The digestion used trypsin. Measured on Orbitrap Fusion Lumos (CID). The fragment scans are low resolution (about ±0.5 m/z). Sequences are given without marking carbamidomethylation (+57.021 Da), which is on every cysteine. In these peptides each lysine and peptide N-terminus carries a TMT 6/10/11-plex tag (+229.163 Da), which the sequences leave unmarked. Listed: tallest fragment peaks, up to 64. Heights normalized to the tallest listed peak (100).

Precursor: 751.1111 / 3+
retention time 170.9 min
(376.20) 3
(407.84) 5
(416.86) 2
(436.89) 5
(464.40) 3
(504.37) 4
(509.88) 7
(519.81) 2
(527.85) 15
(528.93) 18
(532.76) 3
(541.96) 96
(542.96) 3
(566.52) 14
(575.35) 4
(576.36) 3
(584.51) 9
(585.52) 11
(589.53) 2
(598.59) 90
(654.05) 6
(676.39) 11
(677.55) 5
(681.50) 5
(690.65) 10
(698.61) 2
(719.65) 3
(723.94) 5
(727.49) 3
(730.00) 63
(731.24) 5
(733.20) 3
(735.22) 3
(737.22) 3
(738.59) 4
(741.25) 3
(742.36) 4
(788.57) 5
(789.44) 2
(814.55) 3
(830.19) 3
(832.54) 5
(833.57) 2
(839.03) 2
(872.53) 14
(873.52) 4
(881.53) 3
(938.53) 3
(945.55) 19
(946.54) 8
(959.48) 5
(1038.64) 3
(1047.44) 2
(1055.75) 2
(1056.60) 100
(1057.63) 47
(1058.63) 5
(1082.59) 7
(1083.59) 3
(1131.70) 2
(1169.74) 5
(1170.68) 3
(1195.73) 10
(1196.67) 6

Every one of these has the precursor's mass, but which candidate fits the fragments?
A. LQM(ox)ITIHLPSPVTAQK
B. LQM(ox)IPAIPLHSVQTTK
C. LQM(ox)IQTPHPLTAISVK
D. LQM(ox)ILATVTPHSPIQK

(A)
Matches among the b and y ions: 24 for A, 4 for B, 6 for C and 4 for D.

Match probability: 0.99
Peak annotations:
y1 376.20
y2 504.37
y8^2 528.93
b7^2 541.96
y3 575.35
y9^2 585.52
b8^2 598.59
y10^2 654.05
y4 676.39
y4 iso1 677.55
b10^2 690.65
b11-H2O^2 730.00
b12^2 788.57
b5 832.54
b5 iso1 833.57
b13^2 839.03
y6 872.53
y6 iso1 873.52
b15^2 938.53
b6 945.55
b6 iso1 946.54
y7 959.48
y8-H2O 1038.64
y8 1056.60
y8 iso1 1057.63
b7 1082.59
b7 iso1 1083.59
y9 1169.74
y9 iso1 1170.68
b8 1195.73
b8 iso1 1196.67